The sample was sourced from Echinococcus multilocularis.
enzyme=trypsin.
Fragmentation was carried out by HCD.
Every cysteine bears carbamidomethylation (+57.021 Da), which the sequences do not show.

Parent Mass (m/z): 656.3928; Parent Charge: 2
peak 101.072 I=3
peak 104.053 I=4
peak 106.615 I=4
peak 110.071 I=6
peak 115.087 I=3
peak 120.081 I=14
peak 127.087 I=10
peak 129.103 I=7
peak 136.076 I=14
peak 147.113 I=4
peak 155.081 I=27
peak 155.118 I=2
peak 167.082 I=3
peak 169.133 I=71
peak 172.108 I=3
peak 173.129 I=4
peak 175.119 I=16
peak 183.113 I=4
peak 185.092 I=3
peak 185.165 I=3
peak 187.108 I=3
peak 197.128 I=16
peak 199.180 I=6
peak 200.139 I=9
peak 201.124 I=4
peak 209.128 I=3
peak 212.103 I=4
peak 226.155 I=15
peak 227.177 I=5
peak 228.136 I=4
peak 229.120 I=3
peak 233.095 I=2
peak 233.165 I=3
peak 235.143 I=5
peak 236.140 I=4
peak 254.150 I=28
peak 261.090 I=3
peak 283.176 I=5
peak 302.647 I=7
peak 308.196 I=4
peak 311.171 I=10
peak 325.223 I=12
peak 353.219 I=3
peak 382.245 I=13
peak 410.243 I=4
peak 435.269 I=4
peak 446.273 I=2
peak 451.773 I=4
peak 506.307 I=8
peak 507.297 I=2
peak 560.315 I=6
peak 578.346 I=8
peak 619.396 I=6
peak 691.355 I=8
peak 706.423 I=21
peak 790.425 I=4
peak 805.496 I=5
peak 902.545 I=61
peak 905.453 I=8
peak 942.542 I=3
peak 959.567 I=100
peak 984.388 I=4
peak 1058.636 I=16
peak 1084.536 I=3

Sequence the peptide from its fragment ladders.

Precursor record: m/z 656.3928 | charge 2+ | neutral mass 1310.771 Da.

y ions, from the C-terminus, starting at water plus a proton (19.018):
y1 175.119: +156.101 = R
y3 435.269: +260.150 = a gap, perhaps F + L/I
y4 506.307: +71.038 = A
y5 619.396: +113.089 = L/I
y6 706.423: +87.027 = S
y7 805.496: +99.073 = V
y8 902.545: +97.049 = P
y9 959.567: +57.022 = G
y10 1058.636: +99.069 = V
Subtracting the last y ion from MH+: 253.14 = a gap, perhaps P + R

From a start of one proton (1.007), the b ions read from the N-terminal end:
b? 254.150: +253.143 = a gap, perhaps P + R
b? 353.219: +99.069 = V
b? 410.243: +57.024 = G
b? 507.297: +97.054 = P

These singly charged ions give only part of the sequence: [253.143]VGPVSLA[260.150]R. Leu and Ile weigh the same, so both are written L.

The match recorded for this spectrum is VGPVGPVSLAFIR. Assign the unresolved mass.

253.143 = VGP (calculated 253.143)
260.150 = FI (calculated 260.152)
Its calculated mass is 1310.771 Da, and the precursor gives 1310.771.

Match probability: 99%
Ions assigned:
ion	m/z
y9	959.567
internal PV-CO	169.133
y8	902.545
b3	254.150
internal GP	155.081
y6	706.423
y10	1058.636
y1	175.119
internal PV	197.128
a3	226.155
immonium F	120.081
a5	382.245
a4	325.223
internal GP-CO	127.087
internal GPVG	311.171
y11²⁺	578.346
y4	506.307
a2	129.103
y5	619.396
y7	805.496
y8²⁺	451.773
b5	410.243
b3-H2O	236.140
y3	435.269
internal SL	201.124
internal SL-H2O	183.113
internal SL-CO	173.129
b4	353.219
y9-NH3	942.542
internal VS	187.108
b6	507.297
Looks chimeric with: EMIQTGISSIDVMNSIAR/3 at m/z 655.67, with b2 261.090, y4 446.273, y5 560.315, y6 691.355, y7 790.425, y8 905.453